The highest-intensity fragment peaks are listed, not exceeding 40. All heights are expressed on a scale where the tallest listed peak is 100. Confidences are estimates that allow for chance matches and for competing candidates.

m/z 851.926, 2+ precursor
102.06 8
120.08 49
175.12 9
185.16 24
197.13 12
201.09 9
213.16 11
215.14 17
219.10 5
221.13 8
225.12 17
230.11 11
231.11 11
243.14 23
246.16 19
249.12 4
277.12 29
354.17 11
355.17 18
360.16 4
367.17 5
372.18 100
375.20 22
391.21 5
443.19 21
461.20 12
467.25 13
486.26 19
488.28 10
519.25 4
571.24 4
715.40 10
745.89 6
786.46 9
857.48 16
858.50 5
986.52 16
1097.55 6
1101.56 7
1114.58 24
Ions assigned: 175.12: y1+ +R; 246.16: y2+ +A; 375.20: y3+ +E; 488.28: y4+ +I; 715.40: y6+ +NI; 786.46: y7+ +A; 857.48: y8+ +A; 986.52: y9+ +E; 1114.58: y10+ +Q; 745.89: y13++ +FTQ; 360.16: b3+ +(pyro)-QTF; 461.20: b4+ +T; 1097.55: y10-NH3+; 443.19: b4-H2O+; 571.24: b5-H2O+; 102.06: immonium E; 120.08: immonium F
Likeliest peptide: (pyro)-QTFTQQEAANIIEAR (secure, 99%)
Molecular formula: C73H115N21O26; Calculated mass: 1701.8322 Da; Share of listed intensity explained: 40%; Bond coverage: 12 of 14; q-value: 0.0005; From protein: Cell division protein FtsA (ftsA, P28264); Position in protein: 284-298; Order taken from the database: Q1-T2, N10-I11

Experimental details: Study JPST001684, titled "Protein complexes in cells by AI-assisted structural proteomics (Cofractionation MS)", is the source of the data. The biological source of the sample is Bacillus subtilis subsp. subtilis str. 168. The sample: strain: 168. The peptides result from digestion with trypsin. The instrument in this experiment was Q Exactive.